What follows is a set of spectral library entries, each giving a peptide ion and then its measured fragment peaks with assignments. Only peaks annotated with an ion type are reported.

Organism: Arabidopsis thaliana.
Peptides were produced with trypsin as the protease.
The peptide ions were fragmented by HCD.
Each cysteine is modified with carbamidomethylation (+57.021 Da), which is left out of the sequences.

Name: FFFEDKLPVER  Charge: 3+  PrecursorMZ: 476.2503
169.133 : 0.07 <int. PV-CO>
175.118 : 0.25 <y(1)>
197.128 : 0.03 <int. PV>
244.129 : 0.13 <int. DK>
249.123 : 0.17 <int. FE-CO>
250.645 : 0.07 <y(4)^2+>
267.149 : 0.50 <a(2)>
277.117 : 0.10 <int. FE>
287.133 : 0.04 <y(2)-NH3>
295.144 : 0.14 <b(2)>
304.162 : 0.05 <y(2)>
326.174 : 0.04 <int. PVE>
392.143 : 0.06 <int. FED>
403.230 : 0.07 <y(3)>
483.257 : 0.12 <y(4)-NH3>
484.266 : 0.05 <y(8)-H2O^2+>
486.256 : 0.03 <int. EDKL>
500.283 : 1.00 <y(4)>
566.801 : 0.04 <y(9)^2+>
613.366 : 0.29 <y(5)>
741.462 : 0.24 <y(6)>
856.487 : 0.27 <y(7)>
985.530 : 0.14 <y(8)>
1132.594 : 0.03 <y(9)>
Posterior probability: 99%